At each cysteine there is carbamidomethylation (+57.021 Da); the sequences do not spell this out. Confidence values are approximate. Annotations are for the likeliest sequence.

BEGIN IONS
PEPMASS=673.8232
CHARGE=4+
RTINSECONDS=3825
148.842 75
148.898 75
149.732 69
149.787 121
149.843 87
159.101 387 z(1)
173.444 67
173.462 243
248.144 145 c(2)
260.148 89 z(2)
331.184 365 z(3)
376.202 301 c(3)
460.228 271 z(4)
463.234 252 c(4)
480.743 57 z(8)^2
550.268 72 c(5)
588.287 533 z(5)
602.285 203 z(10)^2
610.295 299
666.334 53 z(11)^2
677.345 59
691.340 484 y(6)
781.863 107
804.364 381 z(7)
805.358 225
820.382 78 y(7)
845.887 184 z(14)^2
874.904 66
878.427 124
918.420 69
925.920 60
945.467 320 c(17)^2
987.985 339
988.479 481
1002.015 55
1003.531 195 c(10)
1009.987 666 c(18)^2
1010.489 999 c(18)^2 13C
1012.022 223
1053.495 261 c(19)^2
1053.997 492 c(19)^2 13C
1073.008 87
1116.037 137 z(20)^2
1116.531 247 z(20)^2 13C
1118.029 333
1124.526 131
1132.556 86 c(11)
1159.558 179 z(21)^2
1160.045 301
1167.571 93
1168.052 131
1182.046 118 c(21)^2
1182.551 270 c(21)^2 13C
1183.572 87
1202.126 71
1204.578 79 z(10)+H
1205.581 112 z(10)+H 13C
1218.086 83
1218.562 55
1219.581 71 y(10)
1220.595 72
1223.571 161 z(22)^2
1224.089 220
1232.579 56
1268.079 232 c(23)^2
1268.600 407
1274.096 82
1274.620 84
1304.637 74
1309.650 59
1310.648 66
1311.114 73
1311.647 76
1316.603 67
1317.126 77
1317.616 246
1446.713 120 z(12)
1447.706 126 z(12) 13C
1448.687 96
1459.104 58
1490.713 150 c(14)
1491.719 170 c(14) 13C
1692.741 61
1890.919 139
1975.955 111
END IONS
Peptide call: MVQSSIPVSGEDDKWGRESQEATR
Conf.: 0.99
Modifications: none | Elemental formula: C111H178N34O42S | Monoisotopic mass: 2691.2559 Da | Bonds covered: 17 of 23 | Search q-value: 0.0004 | Source protein: Girdin (Ccdc88a, Q5SNZ0) | Location: 1016-1039 | Stretches of unproven order: M1-V2, I6-G10, W15-G16

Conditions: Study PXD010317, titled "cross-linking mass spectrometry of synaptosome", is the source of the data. The sample was prepared from Mus musculus. Experimental condition: run type: fraction series; strain: C57BL/6; material: cerebellum; extract: synaptosome fraction; treatment: DSSO cross-linking; fraction: SCX fraction 17. Proteins were proteolysed with trypsin. Instrument: LTQ Orbitrap Elite (fragmentation by ETD).